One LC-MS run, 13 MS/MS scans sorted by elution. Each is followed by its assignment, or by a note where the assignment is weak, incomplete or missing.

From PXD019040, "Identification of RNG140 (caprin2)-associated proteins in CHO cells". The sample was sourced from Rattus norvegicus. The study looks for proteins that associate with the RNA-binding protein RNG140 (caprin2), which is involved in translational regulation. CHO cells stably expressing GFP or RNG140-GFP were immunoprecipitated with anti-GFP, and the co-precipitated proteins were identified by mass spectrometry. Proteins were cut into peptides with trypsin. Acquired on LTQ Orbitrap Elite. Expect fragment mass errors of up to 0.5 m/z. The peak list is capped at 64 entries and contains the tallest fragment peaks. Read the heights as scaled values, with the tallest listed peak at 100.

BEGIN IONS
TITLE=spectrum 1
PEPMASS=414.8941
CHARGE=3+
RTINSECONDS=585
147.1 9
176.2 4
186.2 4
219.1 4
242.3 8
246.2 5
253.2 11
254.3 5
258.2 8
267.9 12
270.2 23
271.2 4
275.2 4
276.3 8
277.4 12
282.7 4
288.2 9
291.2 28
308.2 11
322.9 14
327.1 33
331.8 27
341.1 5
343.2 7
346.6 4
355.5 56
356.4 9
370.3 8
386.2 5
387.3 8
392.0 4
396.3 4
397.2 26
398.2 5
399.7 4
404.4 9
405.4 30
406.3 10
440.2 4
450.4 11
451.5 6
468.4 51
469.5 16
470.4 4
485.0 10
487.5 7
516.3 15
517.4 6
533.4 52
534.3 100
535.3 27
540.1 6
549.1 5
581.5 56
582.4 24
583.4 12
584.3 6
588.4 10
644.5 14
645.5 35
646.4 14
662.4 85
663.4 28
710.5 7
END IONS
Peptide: LRPTLQEEQ[Deamidated]K, 65%; or LRPTLQ[Deamidated]EEQK, 30%
The doubt is over which residue is modified.
Peaks accounted for (first sequence): y1 147.1; a2 242.3; b2-NH3 253.2; y2-H2O 258.2; y4(2+) 267.9; b2 270.2; y2 276.3; b5(2+) 291.2; y5-H2O(2+) 322.9; y5(2+) 331.8; b6(2+) 355.5; y3-H2O 387.3; b4-H2O 450.4; b4 468.4; b4 isotope 469.5; y8(2+) 487.5; y4-H2O 516.3; y4 534.3; y4 isotope 535.3; b5 581.5; b5 isotope 582.4; y5 662.4; y5 isotope 663.4

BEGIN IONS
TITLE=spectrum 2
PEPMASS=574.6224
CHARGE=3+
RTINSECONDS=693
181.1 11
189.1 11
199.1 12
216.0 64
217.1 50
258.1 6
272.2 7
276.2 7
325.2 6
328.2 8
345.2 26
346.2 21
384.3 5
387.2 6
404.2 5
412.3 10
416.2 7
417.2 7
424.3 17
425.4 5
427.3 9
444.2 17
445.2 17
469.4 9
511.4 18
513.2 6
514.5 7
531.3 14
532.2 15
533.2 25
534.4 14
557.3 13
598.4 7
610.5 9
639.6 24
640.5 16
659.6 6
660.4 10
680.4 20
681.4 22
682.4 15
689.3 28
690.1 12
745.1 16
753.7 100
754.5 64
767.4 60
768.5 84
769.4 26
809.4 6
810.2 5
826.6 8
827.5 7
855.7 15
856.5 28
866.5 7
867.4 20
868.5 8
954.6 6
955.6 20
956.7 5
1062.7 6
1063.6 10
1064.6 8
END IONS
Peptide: SQEVSKPVVSFEQ[Deamidated]EK, 25%; or SQ[Deamidated]EVSKPVVSFEQEK, 10%
The doubt is over which residue is modified.
Peaks accounted for (first sequence): b2-NH3 199.1; b2 216.0; y2-H2O 258.1; y2 276.2; b3-NH3 328.2; b3 345.2; y3-H2O 387.2; a4 416.2; b4-NH3 or y11(3+) 427.3; b4 444.2; b5-H2O 513.2; b5 531.3; y9(2+) 532.2; y12-H2O(2+) 680.4; y5 681.4; y12(2+) 689.3; y13-H2O(2+) 745.1; y13(2+) 753.7; y6 768.5; y6 isotope 769.4; y7 867.4; y7 isotope 868.5; b9 954.6; y9 1063.6; y9 isotope 1064.6

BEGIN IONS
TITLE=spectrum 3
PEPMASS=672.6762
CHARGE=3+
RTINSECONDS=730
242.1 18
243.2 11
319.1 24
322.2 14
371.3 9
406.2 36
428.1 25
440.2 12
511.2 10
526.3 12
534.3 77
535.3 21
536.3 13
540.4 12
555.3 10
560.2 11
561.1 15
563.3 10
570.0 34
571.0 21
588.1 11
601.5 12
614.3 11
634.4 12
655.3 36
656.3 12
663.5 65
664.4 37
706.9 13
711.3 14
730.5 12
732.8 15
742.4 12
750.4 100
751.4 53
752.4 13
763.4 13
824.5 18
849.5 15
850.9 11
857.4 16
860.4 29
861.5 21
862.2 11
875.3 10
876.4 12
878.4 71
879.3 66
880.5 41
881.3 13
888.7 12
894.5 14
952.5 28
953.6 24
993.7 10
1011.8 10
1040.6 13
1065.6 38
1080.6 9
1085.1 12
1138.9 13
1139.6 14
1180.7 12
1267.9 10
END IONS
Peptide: none found

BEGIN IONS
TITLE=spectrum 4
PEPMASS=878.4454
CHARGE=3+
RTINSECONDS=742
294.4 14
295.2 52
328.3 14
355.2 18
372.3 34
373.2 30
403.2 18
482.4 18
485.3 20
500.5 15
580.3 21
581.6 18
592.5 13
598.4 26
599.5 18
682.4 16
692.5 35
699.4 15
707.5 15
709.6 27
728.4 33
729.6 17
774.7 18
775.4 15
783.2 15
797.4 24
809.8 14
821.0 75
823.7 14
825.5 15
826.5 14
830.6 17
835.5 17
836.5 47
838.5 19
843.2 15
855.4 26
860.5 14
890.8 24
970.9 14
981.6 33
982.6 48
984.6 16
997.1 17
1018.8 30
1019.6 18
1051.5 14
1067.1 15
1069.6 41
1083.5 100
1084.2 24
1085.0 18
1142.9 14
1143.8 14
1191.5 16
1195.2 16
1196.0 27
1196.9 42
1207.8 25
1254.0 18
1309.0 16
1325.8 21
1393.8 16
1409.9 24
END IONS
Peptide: VGSPQEEQNVQETPKPWVVQ[Deamidated]PQK, 40%; or VGSPQEEQNVQETPKPWVVQPQ[Deamidated]K, 30%
The doubt is over which residue is modified.
Peaks accounted for (first sequence): y3 372.3; b6-H2O 580.3; b6 598.4; y6-NH3 682.4; y6 699.4; b8-NH3 838.5; b8 855.4; y8 982.6; y17(2+) 1018.8; b10-NH3 1051.5; b19(2+) 1067.1; y18(2+) 1083.5; y20(2+) 1196.0; b11 1196.9; y10 1207.8; y11 1309.0; b12 1325.8

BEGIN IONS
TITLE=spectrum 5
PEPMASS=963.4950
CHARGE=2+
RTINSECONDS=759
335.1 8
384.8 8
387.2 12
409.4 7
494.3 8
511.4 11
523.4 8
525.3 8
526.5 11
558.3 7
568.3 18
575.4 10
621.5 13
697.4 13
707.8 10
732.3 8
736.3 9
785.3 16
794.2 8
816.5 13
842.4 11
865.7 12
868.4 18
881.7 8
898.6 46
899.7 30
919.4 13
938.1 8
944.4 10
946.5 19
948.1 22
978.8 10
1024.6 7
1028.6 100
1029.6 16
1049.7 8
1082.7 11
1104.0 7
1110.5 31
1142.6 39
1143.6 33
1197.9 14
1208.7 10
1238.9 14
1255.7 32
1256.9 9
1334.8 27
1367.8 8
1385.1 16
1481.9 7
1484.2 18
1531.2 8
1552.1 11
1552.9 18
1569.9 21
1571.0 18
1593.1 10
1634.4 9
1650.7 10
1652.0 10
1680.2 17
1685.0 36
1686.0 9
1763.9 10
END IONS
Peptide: LKN[Deamidated]GEQLNPDQLEAVEK, 80%; or LKNGEQ[Deamidated]LNPDQLEAVEK, 15%
The doubt is over which residue is modified.
Peaks accounted for (first sequence): b5-H2O 525.3; b5-NH3 526.5; y5-NH3 558.3; y5 575.4; y7 816.5; b8 898.6; b8 isotope 899.7; y9 1028.6; y9 isotope 1029.6; b10 1110.5; y10 1142.6; y10 isotope 1143.6; y11 1255.7; y11 isotope 1256.9; b12-NH3 1334.8; y14-NH3 1552.9; y14 1569.9; y14 isotope 1571.0; b15 1650.7; y15 1685.0; y15 isotope 1686.0

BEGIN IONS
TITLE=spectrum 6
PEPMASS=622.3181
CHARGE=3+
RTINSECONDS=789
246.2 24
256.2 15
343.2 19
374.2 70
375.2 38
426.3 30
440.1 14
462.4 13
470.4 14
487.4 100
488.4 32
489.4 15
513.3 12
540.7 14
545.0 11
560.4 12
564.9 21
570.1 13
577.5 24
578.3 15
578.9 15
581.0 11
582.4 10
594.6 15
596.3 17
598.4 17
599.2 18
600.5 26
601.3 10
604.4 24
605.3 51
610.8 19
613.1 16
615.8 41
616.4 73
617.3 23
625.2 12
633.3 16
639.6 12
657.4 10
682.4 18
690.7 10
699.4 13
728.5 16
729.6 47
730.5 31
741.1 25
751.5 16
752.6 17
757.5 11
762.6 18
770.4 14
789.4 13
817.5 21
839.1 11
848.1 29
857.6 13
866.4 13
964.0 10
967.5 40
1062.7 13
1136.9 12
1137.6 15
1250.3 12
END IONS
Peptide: GLPSASSGTYSQLQ[Deamidated]LQAR, 65%; or GLPSASSGTYSQLQLQ[Deamidated]AR, 30%
The doubt is over which residue is modified.
Peaks accounted for (first sequence): y2 246.2; y3 374.2; b5 426.3; y4-NH3 470.4; y4 487.4; y4 isotope 488.4; b6 513.3; b7-H2O 582.4; y5-H2O 598.4; b7 600.5; b7 isotope 601.3; y10(2+) 605.3; y5 616.4; y5 isotope 617.3; y11(2+) 633.3; b8 657.4; y6 729.6; y16(2+) 848.1; y7 857.6

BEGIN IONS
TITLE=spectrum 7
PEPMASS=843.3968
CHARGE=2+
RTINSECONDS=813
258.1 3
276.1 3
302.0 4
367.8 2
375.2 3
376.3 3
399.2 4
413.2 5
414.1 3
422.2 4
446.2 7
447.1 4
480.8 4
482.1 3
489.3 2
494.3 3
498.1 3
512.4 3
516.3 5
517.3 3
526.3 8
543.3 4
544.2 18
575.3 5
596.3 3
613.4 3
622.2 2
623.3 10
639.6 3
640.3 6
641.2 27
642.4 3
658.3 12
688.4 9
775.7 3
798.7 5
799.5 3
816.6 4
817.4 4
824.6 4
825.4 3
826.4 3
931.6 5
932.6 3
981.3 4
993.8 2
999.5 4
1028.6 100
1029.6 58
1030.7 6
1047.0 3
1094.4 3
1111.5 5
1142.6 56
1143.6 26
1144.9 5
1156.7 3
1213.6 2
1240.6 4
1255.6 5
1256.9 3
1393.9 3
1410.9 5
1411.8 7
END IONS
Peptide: N[Deamidated]GEQ[Deamidated]LNPDQLEAVEK, 95%
Peaks accounted for: y2-H2O 258.1; y2 276.1; b3 302.0; y3 375.2; b4-H2O 413.2; y4 446.2; a5 516.3; b5-H2O 526.3; b5 544.2; y5 575.3; b6-H2O 640.3; b6-NH3 641.2; b6-NH3 isotope 642.4; b6 658.3; y6 688.4; y9 1028.6; y9 isotope 1029.6; b10-NH3 1094.4; b10 1111.5; y10 1142.6; y10 isotope 1143.6; b11 1240.6; y11 1255.6

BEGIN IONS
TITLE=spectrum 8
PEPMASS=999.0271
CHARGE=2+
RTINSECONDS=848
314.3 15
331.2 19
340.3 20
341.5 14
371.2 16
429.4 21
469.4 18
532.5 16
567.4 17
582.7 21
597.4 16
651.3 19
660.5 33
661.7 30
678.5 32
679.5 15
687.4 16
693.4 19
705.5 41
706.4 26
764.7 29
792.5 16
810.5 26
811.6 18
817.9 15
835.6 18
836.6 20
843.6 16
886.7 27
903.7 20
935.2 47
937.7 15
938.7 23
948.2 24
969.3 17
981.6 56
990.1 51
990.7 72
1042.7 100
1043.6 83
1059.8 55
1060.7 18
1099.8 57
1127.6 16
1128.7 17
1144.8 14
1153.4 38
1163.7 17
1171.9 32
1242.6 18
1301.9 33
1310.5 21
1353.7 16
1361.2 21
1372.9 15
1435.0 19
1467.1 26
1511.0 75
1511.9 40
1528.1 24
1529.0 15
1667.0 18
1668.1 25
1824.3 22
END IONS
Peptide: ELVQPEIQPQEFLN[Deamidated]RR, 35%; or ELVQPEIQ[Deamidated]PQEFLNRR, 10%; or ELVQPEIQPQ[Deamidated]EFLNRR, 5%
The doubt is over which residue is modified.
Peaks accounted for (first sequence): a3 or y2-NH3 314.3; y2 331.2; y3-NH3 429.4; b5 567.4; b6-H2O 678.5; y12(2+) 764.7; b7-NH3 792.5; y6 835.6; b8 937.7; parent-H2O(2+) 990.1; b10-H2O 1144.8; y10 1301.9; y12 1528.1; y12 isotope 1529.0; b14 1667.0

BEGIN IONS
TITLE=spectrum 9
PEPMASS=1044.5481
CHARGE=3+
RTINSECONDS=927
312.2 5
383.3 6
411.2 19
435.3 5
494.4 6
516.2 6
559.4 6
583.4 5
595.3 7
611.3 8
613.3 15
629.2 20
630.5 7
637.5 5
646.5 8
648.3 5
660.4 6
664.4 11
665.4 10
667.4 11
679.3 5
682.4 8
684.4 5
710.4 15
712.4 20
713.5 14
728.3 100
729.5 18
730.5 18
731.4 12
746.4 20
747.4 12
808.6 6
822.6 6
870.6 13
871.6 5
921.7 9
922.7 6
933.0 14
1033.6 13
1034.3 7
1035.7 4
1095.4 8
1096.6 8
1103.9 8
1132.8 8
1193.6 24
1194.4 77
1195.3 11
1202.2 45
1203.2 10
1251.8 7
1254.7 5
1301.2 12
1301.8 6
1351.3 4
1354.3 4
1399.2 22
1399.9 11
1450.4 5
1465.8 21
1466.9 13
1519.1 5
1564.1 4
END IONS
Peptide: SM[Oxidation]TPVDVPVTSPAAAILPVHVYPLPQQ[Deamidated]MR, 50%; or SM[Oxidation]TPVDVPVTSPAAAILPVHVYPLPQ[Deamidated]QMR, 35%
The doubt is over which residue is modified.
Peaks accounted for (first sequence): y3 435.3; b6-H2O 629.2; y5 660.4; b7-H2O 728.3; b7-H2O isotope 729.5; b7 746.4; b7 isotope 747.4; y7 870.6; y7 isotope 871.6; y26(3+) 933.0; y8 1033.6; y9 1132.8; y22(2+) 1193.6; y24(2+) 1301.2; y26(2+) 1399.2; y12 1465.8; y12 isotope 1466.9

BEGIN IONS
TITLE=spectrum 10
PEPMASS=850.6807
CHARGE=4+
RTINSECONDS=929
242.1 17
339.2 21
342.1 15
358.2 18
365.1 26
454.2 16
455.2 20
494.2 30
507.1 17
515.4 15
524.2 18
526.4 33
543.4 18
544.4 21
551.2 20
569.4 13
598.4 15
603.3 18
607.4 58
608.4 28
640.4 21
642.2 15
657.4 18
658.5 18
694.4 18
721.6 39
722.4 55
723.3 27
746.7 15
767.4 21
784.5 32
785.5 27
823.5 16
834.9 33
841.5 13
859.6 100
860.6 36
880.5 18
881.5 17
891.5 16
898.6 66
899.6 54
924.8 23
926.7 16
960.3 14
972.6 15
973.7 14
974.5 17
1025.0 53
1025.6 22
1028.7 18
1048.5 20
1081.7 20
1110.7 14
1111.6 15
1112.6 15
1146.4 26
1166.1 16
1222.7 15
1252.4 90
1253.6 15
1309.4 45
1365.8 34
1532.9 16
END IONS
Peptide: LKN[Deamidated]GEQLNPDQLEAVEKYEEVLHN[Deamidated]LEFAK, 75%; or LKNGEQ[Deamidated]LNPDQLEAVEKYEEVLHN[Deamidated]LEFAK, 10%
The doubt is over which residue is modified.
Peaks accounted for (first sequence): b2 242.1; b3-H2O 339.2; y3 365.1; y4 494.2; b5-NH3 526.4; b5 543.4; y5 607.4; y5 isotope 608.4; y18(3+) 721.6; y6 722.4; y6 isotope 723.3; b7-NH3 or b14-H2O(2+) 767.4; b7 784.5; y21(3+) 834.9; y7-H2O 841.5; y7 859.6; y7 isotope 860.6; b8-H2O 880.5; b8 898.6; y15(2+) 924.8; y8 972.6; y17(2+) 1025.0; y18(2+) 1081.7; b10 1110.7

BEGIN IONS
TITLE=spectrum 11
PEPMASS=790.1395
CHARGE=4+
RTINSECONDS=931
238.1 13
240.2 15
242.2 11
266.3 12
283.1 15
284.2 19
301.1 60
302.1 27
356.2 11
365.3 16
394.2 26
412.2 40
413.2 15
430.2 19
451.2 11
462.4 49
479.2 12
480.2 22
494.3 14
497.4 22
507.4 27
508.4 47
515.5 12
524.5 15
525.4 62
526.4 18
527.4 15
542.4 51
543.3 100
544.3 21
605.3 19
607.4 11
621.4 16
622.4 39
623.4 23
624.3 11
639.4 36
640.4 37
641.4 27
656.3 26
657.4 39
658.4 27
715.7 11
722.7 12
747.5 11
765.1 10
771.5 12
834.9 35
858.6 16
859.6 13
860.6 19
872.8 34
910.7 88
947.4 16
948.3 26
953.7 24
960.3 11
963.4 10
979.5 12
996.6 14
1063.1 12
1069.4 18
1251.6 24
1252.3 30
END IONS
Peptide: NGEQLNPDQLEAVEKYEEVLHN[Deamidated]LEFAK, 50%; or N[Deamidated]GEQLNPDQLEAVEKYEEVLHNLEFAK, 30%; or NGEQ[Deamidated]LNPDQLEAVEKYEEVLHNLEFAK, 5%
The doubt is over which residue is modified.
Peaks accounted for (first sequence): b3-H2O 283.1; b3-NH3 284.2; b3 301.1; y3 365.3; b4-NH3 412.2; b4-NH3 isotope 413.2; y7(2+) 430.2; y4 494.3; b5 542.4; y5 607.4; b6 656.3; y21(3+) 834.9; y22(3+) 872.8; y23(3+) 910.7; b17(2+) or b9-NH3 979.5; b9 or y25(3+) 996.6; y21(2+) 1251.6

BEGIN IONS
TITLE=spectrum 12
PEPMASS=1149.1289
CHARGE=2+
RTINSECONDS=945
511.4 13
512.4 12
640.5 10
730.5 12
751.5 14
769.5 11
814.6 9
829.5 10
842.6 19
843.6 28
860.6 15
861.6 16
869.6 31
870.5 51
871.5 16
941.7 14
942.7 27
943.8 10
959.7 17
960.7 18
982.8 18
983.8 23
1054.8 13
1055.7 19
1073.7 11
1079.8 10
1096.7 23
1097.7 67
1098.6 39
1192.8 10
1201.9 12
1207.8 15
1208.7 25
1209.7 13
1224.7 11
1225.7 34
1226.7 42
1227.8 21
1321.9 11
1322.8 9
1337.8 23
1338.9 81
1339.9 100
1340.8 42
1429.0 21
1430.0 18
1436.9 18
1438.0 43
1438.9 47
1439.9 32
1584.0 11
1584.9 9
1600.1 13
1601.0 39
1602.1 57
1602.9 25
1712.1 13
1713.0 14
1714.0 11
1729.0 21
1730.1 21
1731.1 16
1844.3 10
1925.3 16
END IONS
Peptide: TILQIQYVLQNLTQ[Deamidated]EHVQK, 40%; or TILQIQYVLQ[Deamidated]NLTQEHVQK, 35%; or TILQIQYVLQN[Deamidated]LTQEHVQK, 10%; or TILQIQYVLQNLTQEHVQ[Deamidated]K, 10%
The doubt is over which residue is modified.
Peaks accounted for (first sequence): y4 511.4; y5 640.5; y6-H2O 751.5; y6 769.5; b7-H2O 842.6; b7-NH3 843.6; b7 860.6; y7 870.5; y7 isotope 871.5; b8-H2O 941.7; b8-NH3 942.7; b8-NH3 isotope 943.8; b8 959.7; y8 983.8; b9-H2O 1054.8; b9-NH3 1055.7; y9 1097.7; y9 isotope 1098.6; y10-H2O 1207.8; y10-NH3 1208.7; y10-NH3 isotope 1209.7; y10 1225.7; y11 1338.9; y12 1438.0; y12 isotope 1438.9; y13-NH3 1584.0; y13-NH3 isotope 1584.9; y13 1601.0; y14 1729.0; y14 isotope 1730.1

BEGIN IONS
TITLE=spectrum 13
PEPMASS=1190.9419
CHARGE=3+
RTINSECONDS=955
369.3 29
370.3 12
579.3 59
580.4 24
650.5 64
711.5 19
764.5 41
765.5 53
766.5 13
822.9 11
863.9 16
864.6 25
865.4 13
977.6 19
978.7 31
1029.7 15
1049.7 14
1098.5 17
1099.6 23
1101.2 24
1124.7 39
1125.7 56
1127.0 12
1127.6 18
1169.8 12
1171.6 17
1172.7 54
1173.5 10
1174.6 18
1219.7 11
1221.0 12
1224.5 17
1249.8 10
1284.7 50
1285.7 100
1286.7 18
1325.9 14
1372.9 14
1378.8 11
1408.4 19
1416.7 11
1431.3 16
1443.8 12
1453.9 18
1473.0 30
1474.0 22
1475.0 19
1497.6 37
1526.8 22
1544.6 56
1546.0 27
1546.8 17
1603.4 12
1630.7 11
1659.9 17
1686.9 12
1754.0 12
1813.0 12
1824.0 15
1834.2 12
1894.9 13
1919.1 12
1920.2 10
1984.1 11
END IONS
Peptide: GFQ[Deamidated]LPPASGSSAAISTAPFQAMQTVFNVNAPLPPR, 35%; or GFQLPPASGSSAAISTAPFQAMQTVFNVN[Deamidated]APLPPR, 20%; or GFQLPPASGSSAAISTAPFQAMQTVFN[Deamidated]VNAPLPPR, 10%; or GFQLPPASGSSAAISTAPFQAMQ[Deamidated]TVFNVNAPLPPR, 5%
The doubt is over which residue is modified.
Peaks accounted for (first sequence): y3 369.3; y5 579.3; y5 isotope 580.4; y6 650.5; y7 764.5; y9 977.6; y19(2+) 1049.7; y10 1124.7; b13 1172.7; b13 isotope 1173.5; b24(2+) 1174.6; b25(2+) 1224.5; b14 1285.7; b14 isotope 1286.7; b17-H2O 1526.8